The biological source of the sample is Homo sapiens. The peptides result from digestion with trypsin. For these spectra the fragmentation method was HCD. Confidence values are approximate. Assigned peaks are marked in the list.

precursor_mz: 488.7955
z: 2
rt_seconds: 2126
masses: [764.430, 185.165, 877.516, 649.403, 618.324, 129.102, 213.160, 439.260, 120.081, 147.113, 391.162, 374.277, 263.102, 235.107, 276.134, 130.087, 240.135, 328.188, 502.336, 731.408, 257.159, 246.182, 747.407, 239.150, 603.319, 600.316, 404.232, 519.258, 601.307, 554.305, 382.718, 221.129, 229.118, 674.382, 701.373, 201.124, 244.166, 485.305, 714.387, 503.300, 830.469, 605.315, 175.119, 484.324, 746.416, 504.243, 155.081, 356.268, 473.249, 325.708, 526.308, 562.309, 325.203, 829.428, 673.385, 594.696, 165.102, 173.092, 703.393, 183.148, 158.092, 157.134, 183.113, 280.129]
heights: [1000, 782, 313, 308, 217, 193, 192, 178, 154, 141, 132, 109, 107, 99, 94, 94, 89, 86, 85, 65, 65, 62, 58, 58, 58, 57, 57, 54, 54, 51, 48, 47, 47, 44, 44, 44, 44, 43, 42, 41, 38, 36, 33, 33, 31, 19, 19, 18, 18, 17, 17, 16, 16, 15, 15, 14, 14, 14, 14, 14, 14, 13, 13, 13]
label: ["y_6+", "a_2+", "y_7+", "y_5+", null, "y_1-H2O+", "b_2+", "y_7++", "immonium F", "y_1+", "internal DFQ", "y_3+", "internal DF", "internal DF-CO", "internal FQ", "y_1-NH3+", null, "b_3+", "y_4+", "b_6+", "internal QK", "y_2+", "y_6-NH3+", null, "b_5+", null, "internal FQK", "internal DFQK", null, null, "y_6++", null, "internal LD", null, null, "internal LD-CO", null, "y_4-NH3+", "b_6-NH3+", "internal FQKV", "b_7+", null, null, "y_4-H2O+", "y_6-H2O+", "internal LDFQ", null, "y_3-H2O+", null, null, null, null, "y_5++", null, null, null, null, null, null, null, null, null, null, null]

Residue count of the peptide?
8 residues in total.

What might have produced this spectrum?
VLDFQKVK
Match probability: 0.99

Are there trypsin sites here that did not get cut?
Yes, 1: after K6.

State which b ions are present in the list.
b2, b3, b5, b6 and b7.